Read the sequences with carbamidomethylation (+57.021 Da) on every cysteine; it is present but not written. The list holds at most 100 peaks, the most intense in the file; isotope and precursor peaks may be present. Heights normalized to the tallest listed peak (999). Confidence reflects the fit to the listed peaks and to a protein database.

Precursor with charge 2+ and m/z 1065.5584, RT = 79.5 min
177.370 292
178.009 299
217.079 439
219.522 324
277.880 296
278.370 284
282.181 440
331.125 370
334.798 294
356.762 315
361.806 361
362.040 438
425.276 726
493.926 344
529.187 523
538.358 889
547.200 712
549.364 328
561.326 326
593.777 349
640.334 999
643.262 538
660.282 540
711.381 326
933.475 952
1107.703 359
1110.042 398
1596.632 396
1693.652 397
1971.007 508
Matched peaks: y10 (933.475), b2 +SE (217.079), b3 +N (331.125), b5 +TD (547.200), b6 +I (660.282), b5-H2O (529.187), b6-NH3 (643.262), int IPA (282.181), int IPTL (425.276), int PTLLI (538.358)
Match: SENTDIPTLLIPAITAADAGF
ID confidence: 75%
Could also be: nothing close

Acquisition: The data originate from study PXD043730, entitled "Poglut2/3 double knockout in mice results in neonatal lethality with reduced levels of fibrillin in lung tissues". Species of origin: Mus musculus. Conditioned serum-free medium (acetone precipitated) or decellularized ECM (urea scraped); reduced with TCEP, alkylated with iodoacetamide, trypsin digested, C18 ZipTip desalted; nanoLC C18 90 min gradient, Q Exactive Plus, positive mode, top-10 HCD DDA. Proteins were proteolysed with trypsin. The spectra were recorded with HCD fragmentation.